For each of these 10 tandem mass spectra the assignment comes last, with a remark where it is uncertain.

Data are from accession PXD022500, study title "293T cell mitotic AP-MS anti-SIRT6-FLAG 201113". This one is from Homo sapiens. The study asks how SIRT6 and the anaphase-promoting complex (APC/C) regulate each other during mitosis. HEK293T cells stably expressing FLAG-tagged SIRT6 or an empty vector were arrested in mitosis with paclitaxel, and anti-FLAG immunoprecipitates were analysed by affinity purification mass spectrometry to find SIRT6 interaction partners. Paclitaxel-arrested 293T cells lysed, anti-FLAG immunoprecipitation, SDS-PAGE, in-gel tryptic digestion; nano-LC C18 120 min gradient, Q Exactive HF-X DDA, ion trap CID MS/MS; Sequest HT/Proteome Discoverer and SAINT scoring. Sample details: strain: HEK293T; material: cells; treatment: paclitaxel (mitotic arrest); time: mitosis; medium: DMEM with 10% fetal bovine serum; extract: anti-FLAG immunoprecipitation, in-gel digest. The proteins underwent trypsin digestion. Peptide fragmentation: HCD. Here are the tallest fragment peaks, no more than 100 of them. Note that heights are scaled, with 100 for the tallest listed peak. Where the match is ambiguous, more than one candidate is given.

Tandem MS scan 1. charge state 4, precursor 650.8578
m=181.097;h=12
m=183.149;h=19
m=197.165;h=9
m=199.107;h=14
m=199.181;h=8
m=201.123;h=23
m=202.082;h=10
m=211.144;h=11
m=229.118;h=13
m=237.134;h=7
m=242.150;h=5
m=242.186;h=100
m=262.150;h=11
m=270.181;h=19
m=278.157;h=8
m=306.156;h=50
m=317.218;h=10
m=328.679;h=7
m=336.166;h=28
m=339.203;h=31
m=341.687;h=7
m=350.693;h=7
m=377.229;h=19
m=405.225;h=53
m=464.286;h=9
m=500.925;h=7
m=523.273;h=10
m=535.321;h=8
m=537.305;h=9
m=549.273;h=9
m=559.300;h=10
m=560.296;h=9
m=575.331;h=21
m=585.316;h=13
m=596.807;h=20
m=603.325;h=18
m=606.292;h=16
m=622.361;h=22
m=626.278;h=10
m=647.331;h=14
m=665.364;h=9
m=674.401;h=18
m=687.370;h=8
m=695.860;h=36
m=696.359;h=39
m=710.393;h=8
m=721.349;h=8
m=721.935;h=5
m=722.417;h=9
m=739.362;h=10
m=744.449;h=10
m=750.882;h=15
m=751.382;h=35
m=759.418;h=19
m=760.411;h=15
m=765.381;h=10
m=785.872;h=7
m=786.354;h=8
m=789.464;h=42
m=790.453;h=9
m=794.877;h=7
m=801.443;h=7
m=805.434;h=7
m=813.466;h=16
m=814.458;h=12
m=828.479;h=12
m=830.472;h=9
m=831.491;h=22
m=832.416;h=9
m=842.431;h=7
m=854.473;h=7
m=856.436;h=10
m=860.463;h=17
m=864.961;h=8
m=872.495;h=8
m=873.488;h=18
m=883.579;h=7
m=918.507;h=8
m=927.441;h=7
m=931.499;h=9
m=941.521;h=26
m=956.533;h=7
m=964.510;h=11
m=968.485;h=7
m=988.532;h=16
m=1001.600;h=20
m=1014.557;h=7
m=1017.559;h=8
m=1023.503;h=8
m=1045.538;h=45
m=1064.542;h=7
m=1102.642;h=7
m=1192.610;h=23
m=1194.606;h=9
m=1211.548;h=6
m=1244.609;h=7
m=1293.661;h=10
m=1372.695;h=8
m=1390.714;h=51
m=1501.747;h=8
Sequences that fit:
#1 (cam)-IVPAHVPTPIQPTFGGATHSAFGLK: likely, 70%
#2 none of these: long shot, 30%
Annotated peaks: 242.186 [a2+], 405.225 [internal VPAH], 1390.714 [y14+], 306.156 [internal PAH], 1045.538 [y11+], 696.359 [y14++ iso1], 695.860 [y14++], 751.382 [y15-NH3++], 339.203 [internal PIQ], 1192.610 [y12+], 622.361 [y6+], 575.331 [b5+], 596.807 [y12++], 270.181 [b2+], 759.418 [y7+], 377.229 [b7-H2O++], 603.325 [internal PAHVPT], 674.401 [b6+], 860.463 [y8+], 988.532 [y10+], 750.882 [y15-H2O++], 647.331 [y13++], 1293.661 [y13+], 523.273 [y11++], 856.436 [y17-NH3++], 317.218 [y3+], 559.300 [y22++++], 537.305 [internal PTPIQ], 931.499 [y9+], 464.286 [y4+], 535.321 [y5+], 872.495 [b8+], 1501.747 [y15-NH3+], 864.961 [y17++], 1372.695 [y14-H2O+]

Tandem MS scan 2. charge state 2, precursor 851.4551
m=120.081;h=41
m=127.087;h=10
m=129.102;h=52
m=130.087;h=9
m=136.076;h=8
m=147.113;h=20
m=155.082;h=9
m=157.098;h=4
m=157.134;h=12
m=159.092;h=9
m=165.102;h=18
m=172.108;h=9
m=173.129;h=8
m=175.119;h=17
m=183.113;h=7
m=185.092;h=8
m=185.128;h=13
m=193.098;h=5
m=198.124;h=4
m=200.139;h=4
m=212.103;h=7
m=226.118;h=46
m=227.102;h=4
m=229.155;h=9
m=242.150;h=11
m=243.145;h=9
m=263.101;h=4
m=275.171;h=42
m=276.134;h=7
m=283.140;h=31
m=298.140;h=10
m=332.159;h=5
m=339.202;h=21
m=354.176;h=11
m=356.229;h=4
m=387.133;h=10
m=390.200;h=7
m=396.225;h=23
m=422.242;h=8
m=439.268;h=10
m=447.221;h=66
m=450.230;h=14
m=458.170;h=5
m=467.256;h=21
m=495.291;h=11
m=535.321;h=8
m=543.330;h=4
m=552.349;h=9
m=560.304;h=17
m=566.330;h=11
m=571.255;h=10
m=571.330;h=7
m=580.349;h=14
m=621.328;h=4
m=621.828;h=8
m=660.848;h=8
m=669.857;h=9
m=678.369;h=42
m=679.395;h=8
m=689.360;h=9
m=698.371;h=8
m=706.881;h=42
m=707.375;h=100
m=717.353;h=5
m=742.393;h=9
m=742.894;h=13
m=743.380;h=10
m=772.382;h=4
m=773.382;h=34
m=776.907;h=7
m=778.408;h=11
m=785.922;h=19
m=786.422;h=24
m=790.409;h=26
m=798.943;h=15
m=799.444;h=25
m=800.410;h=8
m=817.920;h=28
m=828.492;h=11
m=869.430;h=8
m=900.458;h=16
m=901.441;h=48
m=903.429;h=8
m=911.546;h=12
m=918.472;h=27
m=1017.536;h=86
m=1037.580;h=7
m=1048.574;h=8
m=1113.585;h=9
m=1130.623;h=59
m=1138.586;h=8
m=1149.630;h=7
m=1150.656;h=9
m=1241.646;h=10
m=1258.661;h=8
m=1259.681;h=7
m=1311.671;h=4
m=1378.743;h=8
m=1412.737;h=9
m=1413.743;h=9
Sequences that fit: unassigned

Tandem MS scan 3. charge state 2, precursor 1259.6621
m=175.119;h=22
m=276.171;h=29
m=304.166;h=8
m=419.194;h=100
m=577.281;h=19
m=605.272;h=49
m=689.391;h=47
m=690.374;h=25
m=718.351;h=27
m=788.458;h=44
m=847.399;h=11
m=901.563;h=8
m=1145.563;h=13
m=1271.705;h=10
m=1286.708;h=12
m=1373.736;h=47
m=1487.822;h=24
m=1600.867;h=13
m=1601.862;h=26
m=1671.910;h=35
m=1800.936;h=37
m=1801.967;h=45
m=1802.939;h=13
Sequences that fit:
#1 (cam)-VFDWIEANLSEQQIVSNTLVR: toss-up, 40%
#2 none of these: toss-up, 60%
Annotated peaks: 419.194 [b3+], 605.272 [b4+], 1373.736 [y12+], 689.391 [y6+], 788.458 [y7+], 1800.936 [y16+], 1671.910 [y15+], 276.171 [a2+], 718.351 [b5+], 175.119 [y1+], 577.281 [a4+], 1145.563 [b9+], 1600.867 [y14+], 1286.708 [y11+], 847.399 [b6+], 304.166 [b2+]

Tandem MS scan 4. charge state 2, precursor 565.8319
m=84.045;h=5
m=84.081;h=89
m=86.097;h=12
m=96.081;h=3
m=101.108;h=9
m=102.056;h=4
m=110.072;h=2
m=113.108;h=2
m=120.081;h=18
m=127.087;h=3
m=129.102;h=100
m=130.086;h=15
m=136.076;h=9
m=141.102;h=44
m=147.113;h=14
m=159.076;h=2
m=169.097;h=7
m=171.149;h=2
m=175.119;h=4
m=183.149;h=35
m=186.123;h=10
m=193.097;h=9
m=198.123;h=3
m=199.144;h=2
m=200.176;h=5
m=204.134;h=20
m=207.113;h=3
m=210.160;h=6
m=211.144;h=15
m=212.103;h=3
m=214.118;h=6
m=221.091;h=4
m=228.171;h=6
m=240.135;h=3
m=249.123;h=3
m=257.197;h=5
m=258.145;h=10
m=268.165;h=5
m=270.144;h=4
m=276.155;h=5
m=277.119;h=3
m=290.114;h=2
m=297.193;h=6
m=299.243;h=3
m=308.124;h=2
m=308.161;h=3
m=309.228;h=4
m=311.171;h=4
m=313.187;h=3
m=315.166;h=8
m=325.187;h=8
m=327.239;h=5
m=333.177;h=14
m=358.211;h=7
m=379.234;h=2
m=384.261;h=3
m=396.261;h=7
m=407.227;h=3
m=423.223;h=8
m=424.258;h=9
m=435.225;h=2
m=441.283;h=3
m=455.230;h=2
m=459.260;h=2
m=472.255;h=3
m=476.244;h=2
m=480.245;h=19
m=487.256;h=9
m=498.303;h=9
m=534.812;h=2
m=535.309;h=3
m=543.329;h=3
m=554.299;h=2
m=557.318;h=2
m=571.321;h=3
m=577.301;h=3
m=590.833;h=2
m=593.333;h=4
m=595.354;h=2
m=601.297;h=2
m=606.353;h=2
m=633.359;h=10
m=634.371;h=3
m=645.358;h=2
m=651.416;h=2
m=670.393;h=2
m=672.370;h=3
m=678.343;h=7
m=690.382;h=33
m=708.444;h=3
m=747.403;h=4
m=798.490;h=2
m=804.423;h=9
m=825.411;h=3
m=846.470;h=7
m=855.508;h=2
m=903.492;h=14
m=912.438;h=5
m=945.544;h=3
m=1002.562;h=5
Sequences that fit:
#1 KVVNPLFE(cam)K: likely, 70%
#2 none of these: long shot, 30%
Annotated peaks: 129.102 [y1-H2O+], 84.081 [Imm-K-NH3], 690.382 [y5+], 480.245 [y3+], 120.081 [Imm-F], 211.144 [b2-NH3+], 130.086 [y1-NH3+], 333.177 [y2+], 903.492 [y7+], 147.113 [y1+], 86.097 [Imm-L/I], 424.258 [b4-NH3+], 101.108 [a1+], 804.423 [y6+], 325.187 [internal NPL], 315.166 [y2-H2O+], 358.211 [internal PLF], 228.171 [b2+], 210.160 [b2-H2O+], 327.239 [b3+], 200.176 [a2+], 1002.562 [y8+], 309.228 [b3-H2O+], 593.333 [y4+], 311.171 [internal VNP], 472.255 [internal NPLF], 441.283 [b4+], 313.187 [internal VVN], 299.243 [a3+], 672.370 [y5-H2O+], 798.490 [b7+], 557.318 [precursor-NH3++], 651.416 [b6+]

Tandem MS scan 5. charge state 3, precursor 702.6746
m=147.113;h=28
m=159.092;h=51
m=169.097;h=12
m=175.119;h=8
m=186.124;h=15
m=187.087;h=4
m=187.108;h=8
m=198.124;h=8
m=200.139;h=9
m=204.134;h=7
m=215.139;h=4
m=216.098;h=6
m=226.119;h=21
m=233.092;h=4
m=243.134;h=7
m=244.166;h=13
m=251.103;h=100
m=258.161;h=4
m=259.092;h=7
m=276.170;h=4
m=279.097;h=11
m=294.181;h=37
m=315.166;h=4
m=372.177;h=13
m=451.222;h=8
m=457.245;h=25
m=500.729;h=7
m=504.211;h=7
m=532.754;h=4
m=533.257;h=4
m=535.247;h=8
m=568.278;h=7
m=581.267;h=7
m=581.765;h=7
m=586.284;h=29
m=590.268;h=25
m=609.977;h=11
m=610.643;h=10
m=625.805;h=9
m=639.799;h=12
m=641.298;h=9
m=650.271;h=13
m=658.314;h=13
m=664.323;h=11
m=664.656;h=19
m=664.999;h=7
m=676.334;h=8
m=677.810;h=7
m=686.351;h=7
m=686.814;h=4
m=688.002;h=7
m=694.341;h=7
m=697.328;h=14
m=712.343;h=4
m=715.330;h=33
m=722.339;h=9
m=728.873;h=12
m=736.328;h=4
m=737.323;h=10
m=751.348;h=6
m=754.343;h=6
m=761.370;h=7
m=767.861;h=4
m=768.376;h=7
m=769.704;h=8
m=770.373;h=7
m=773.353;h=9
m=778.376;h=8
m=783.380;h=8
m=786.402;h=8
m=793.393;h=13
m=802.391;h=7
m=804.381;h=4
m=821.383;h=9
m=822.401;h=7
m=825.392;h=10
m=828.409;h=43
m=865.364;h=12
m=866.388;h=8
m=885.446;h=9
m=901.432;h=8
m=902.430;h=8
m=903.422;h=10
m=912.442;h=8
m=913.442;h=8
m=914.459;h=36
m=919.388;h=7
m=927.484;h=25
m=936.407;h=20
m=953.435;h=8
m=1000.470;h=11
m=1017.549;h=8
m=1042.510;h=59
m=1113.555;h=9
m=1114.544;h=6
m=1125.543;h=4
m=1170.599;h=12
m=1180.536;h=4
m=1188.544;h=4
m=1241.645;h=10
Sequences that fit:
#1 DYGK(cam)ESQAKDVIEEYFK: likely, 70%
#2 none of these: long shot, 30%
Annotated peaks: 251.103 [a2+], 1042.510 [y8+], 828.409 [y6+], 294.181 [y2+], 914.459 [y15++], 715.330 [y5+], 586.284 [y4+], 147.113 [y1+], 927.484 [y7+], 590.268 [b10++], 457.245 [y3+], 936.407 [b8+], 697.328 [y5-H2O+], 650.271 [b5+], 372.177 [internal IEE], 793.393 [y13++], 728.873 [y12++], 1170.599 [y9+], 639.799 [b11++], 865.364 [b7+], 279.097 [b2+], 609.977 [y15+++], 825.392 [b14++], 1241.645 [y10+], 200.139 [internal AK], 568.278 [y4-H2O+], 243.134 [internal IE], 581.765 [b10-H2O++ iso1], 919.388 [b8-NH3+], 259.092 [internal EE], 581.267 [b10-H2O++], 504.211 [b4-NH3+], 216.098 [internal SQ], 276.170 [y2-H2O+], 533.257 [b9++ iso1], 532.754 [b9++], 215.139 [internal IE-CO], 315.166 [internal K(cam)E]

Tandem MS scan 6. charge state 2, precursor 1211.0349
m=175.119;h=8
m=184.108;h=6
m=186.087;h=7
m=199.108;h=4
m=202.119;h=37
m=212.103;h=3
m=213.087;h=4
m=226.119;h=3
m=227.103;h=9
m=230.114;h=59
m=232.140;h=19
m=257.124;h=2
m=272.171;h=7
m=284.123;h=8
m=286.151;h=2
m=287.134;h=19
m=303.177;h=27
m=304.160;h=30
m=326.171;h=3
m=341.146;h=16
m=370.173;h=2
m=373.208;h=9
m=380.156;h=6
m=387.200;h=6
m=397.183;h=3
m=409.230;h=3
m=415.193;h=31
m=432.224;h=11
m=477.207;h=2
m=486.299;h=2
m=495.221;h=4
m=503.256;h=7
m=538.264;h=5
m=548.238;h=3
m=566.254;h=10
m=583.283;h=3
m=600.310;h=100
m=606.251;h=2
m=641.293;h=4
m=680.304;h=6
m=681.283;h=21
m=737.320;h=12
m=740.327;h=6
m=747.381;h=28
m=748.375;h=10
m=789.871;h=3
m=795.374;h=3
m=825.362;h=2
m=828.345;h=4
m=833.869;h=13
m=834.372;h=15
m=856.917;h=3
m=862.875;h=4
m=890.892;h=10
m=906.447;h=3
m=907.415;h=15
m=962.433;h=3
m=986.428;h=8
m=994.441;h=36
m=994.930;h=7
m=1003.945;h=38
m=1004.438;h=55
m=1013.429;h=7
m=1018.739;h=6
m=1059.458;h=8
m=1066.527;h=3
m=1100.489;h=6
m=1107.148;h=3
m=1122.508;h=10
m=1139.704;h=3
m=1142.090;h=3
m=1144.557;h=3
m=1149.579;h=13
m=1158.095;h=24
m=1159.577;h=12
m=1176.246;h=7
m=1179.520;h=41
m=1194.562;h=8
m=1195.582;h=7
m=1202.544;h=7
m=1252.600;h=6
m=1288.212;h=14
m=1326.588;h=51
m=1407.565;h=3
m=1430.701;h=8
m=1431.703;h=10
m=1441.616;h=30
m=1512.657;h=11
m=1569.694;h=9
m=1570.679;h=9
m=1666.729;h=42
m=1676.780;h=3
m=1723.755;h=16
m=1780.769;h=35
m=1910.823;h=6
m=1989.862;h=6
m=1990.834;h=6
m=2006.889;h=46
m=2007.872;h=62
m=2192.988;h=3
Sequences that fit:
#1 (cam)-TAGQPEGGPGADFGQSC(cam)FPAEAGR: long shot, 30%
#2 none of these: likely, 70%
Annotated peaks: 600.310 [y6+], 230.114 [b2+], 1326.588 [y12+], 2006.889 [y20+], 1666.729 [y16+], 1179.520 [y11+], 1003.945 [y20++], 202.119 [a2+], 994.441 [y9+], 1780.769 [y18+], 415.193 [b4+], 1441.616 [y13+], 747.381 [y7+], 303.177 [y3+], 681.283 [b7-NH3+], 287.134 [b3+], 232.140 [y2+], 1723.755 [y17+], 341.146 [internal PEGG], 834.372 [b9-H2O+], 907.415 [y8+], 833.869 [y16++], 737.320 [b8-H2O+], 432.224 [y4+], 1512.657 [y14+], 1122.508 [y10+], 890.892 [y18++], 227.103 [internal PE], 1059.458 [y21-NH3++], 284.123 [internal PEG], 175.119 [y1+], 186.087 [internal GQ], 503.256 [y5+], 994.930 [y20-H2O++], 680.304 [b7-H2O+], 1989.862 [b20+], 387.200 [a4+], 199.108 [internal PE-CO], 641.293 [b6+], 495.221 [b5-NH3+], 226.119 [internal QP], 212.103 [b2-H2O+], 583.283 [y6-NH3+], 397.183 [b4-H2O+], 962.433 [b11-H2O+], 286.151 [y3-NH3+], 257.124 [internal AGQ], 825.362 [y16-NH3++]

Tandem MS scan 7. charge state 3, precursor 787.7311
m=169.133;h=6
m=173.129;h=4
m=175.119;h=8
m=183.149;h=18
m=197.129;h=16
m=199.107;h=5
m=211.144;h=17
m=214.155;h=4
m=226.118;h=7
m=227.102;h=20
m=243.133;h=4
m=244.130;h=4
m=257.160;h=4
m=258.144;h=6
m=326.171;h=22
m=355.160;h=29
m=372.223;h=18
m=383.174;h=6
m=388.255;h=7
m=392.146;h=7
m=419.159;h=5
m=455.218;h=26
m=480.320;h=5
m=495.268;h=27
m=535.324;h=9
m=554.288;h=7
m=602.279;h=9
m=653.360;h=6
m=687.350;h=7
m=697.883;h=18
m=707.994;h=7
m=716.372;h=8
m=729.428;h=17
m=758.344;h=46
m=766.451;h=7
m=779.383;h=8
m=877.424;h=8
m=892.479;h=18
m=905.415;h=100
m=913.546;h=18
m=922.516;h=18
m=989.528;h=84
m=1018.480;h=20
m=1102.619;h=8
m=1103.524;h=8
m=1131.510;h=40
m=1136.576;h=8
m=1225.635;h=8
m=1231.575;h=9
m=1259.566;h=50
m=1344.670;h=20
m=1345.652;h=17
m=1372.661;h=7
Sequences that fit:
#1 IN(-nh3)DRFEFPEQLPLDEFLQK: likely, 70%
#2 none of these: long shot, 30%
Annotated peaks: 905.415 [b7+], 989.528 [y8+], 1259.566 [b10+], 758.344 [b6+], 1131.510 [b9+], 355.160 [internal PEQ], 495.268 [y8++], 326.171 [internal PLD], 227.102 [internal PE], 183.149 [internal LP-CO], 892.479 [y7+], 211.144 [internal LP], 1231.575 [a10+], 535.324 [y4+], 602.279 [internal PLDEF], 1102.619 [y9+], 877.424 [a7+], 388.255 [y3+], 392.146 [internal DEF], 1372.661 [b11+], 258.144 [y2-NH3+], 199.107 [internal PE-CO], 257.160 [y2-H2O+]

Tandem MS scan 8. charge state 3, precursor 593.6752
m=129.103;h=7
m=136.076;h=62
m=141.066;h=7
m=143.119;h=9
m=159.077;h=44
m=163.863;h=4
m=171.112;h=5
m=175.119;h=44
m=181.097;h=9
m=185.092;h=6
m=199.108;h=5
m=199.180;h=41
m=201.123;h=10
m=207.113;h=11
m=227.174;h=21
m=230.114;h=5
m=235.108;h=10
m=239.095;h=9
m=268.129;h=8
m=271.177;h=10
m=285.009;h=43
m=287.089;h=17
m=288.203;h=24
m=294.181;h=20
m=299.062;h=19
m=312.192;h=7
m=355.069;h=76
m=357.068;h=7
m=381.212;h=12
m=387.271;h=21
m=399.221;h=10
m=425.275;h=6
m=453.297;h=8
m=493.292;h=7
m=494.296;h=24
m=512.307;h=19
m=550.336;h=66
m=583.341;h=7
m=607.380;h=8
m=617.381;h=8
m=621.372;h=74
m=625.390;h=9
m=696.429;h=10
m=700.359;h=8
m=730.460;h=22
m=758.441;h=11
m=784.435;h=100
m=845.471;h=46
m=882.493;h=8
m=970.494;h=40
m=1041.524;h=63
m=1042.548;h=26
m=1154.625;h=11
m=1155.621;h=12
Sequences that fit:
#1 IISPTLLAE(cam)YAYVLR: very likely, 90%
Bond coverage: 11 of 14 | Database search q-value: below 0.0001 | Species: Homo sapiens
Annotated peaks: 784.435 [y6+], 621.372 [y5+], 550.336 [y4+], 1041.524 [y8+], 136.076 [Imm-Y], 175.119 [y1+], 199.180 [a2+], 970.494 [y7+], 288.203 [y2+], 494.296 [b5-H2O+], 387.271 [y3+], 227.174 [b2+], 294.181 [internal PTL-H2O], 512.307 [b5+], 1155.621 [y9+ iso1], 1154.625 [y9+], 207.113 [internal YA-CO], 271.177 [y2-NH3+], 235.108 [internal YA], 399.221 [internal ISPT], 201.123 [internal IS], 625.390 [b6+], 181.097 [internal PT-H2O], 607.380 [b6-H2O+], 312.192 [internal PTL], 185.092 [internal SP], 425.275 [internal PTLL], 171.112 [internal PT-CO], 199.108 [internal PT]

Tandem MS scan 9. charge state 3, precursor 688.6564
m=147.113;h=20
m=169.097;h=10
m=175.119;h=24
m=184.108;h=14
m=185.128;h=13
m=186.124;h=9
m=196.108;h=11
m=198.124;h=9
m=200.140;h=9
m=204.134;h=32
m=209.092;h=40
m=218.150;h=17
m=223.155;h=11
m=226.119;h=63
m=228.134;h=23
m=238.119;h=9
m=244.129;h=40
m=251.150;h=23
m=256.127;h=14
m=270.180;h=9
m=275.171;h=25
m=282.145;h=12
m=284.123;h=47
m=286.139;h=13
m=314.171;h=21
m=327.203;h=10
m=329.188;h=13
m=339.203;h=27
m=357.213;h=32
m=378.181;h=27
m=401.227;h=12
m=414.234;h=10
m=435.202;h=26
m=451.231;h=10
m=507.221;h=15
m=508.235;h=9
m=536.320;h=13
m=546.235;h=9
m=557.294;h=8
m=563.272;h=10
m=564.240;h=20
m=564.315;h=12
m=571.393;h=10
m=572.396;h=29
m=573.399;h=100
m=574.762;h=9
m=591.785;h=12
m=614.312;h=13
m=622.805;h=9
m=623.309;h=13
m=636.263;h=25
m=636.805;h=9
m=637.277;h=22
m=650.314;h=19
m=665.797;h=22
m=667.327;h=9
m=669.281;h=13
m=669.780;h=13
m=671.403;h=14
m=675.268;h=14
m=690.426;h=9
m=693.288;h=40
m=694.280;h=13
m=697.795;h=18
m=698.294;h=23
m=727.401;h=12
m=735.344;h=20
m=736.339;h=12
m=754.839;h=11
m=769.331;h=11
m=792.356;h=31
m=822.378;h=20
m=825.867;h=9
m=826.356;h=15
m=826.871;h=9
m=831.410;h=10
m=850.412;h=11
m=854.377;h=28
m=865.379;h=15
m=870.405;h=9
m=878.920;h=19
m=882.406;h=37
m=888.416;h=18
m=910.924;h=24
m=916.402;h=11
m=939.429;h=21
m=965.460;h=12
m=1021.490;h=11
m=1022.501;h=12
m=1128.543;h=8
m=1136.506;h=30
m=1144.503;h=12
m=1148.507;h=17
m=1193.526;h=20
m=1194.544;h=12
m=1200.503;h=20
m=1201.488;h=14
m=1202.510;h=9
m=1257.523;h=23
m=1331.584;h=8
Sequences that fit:
#1 DKLAELHGNM(ox)FVEEC(cam)AK(cam): long shot, 35%
#2 DKLAELHGNM(ox)FVEE(cam)C(cam)AK: long shot, 35%
#3 DKLAELHGNM(ox)FVE(cam)EC(cam)AK: long shot, 5%
#4 none of these: long shot, 25%
Positional isomers that this scan does not fully resolve.
Annotated peaks (top candidate): 226.119 [b2-H2O+], 693.288 [y5+], 244.129 [b2+], 204.134 [y1+], 357.213 [b3+], 792.356 [y6+], 1136.506 [y9-CH4SO+], 854.377 [y14++], 339.203 [b3-H2O+], 435.202 [y3+], 275.171 [y2+], 910.924 [y15++], 1257.523 [y10+], 698.294 [y11++ iso1], 665.797 [y11-CH4SO++], 939.429 [y7+], 314.171 [internal LAE], 564.240 [y4+], 822.378 [y14-CH4SO++], 1193.526 [y10-CH4SO+], 1200.503 [y9+], 878.920 [y15-CH4SO++], 650.314 [y16+++], 697.795 [y11++], 563.272 [b10++], 451.231 [internal AELH], 667.327 [precursor-CH4SO+++], 636.805 [b11++], 186.124 [y1-H2O+], 546.235 [y4-H2O+], 557.294 [b5+]

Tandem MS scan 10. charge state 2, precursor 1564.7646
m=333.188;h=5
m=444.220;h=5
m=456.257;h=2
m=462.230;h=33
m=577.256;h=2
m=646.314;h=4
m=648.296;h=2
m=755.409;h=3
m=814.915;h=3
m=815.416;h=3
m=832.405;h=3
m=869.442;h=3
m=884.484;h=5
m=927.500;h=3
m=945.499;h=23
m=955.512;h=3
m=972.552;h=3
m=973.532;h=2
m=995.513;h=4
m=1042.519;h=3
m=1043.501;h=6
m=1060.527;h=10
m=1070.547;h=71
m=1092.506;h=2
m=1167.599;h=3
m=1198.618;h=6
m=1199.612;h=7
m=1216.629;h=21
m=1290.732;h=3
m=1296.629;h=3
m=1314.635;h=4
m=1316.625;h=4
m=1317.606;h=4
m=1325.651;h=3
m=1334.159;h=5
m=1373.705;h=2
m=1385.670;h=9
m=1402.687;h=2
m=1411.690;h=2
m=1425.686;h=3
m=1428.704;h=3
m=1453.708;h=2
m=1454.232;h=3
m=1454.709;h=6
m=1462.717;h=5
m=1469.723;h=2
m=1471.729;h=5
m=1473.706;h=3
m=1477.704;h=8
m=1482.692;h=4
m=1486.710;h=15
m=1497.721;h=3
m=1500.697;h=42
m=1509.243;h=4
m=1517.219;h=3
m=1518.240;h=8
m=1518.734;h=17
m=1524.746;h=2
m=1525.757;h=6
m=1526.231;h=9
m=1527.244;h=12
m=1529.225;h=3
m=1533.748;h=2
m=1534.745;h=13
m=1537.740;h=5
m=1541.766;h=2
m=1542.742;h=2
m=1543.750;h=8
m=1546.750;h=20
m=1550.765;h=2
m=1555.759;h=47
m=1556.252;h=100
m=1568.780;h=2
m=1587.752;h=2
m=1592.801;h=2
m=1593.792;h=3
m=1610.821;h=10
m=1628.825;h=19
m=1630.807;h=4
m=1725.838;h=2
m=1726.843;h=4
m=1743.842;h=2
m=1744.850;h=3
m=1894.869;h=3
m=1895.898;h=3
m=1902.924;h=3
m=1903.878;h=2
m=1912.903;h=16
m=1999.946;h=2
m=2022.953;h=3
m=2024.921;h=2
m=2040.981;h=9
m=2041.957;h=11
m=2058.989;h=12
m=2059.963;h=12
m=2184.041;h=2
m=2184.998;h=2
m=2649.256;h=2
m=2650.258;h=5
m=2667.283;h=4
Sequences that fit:
#1 GELRD(cam)TILDWEDSLPDRDLALADEASR: toss-up, 60%
#2 GELRDTILD(cam)WEDSLPDRDLALADEASR: long shot, 5%
#3 none of these: long shot, 35%
Positional isomers that this scan does not fully resolve.
Annotated peaks (top candidate): 1556.252 [precursor-NH3++], 1070.547 [b9+], 1555.759 [precursor-H2O++], 1500.697 [b12+], 462.230 [y4+], 945.499 [y9+], 1216.629 [y11+], 1628.825 [y15+], 1912.903 [b16+], 1527.244 [y26-H2O++], 2058.989 [y18+], 2041.957 [y18-NH3+], 1610.821 [y15-H2O+], 1060.527 [y10+], 1385.670 [b11+], 2040.981 [y18-H2O+], 1477.704 [b26++], 1199.612 [y11-NH3+], 1198.618 [y11-H2O+], 1043.501 [y10-NH3+], 333.188 [y3+], 2650.258 [b23-NH3+], 1471.729 [y25++], 1334.159 [b23++], 1462.717 [y25-H2O++], 444.220 [y4-H2O+], 2667.283 [b23+], 1314.635 [y12-NH3+], 1726.843 [y16-NH3+], 1482.692 [b12-H2O+], 927.500 [y9-H2O+], 1425.686 [b25-NH3++], 815.416 [y15++ iso1], 1894.869 [b16-H2O+], 955.512 [b8+], 832.405 [y8+], 814.915 [y15++], 1744.850 [y16+ iso1], 1042.519 [y10-H2O+], 1325.651 [b23-NH3++], 1428.704 [y13+], 2184.041 [b18+], 1411.690 [y13-NH3+], 648.296 [y6+], 2649.256 [b23-H2O+], 1743.842 [y16+], 456.257 [b4+], 1092.506 [b18++], 1524.746 [y14-NH3+], 577.256 [y5+], 1725.838 [y16-H2O+]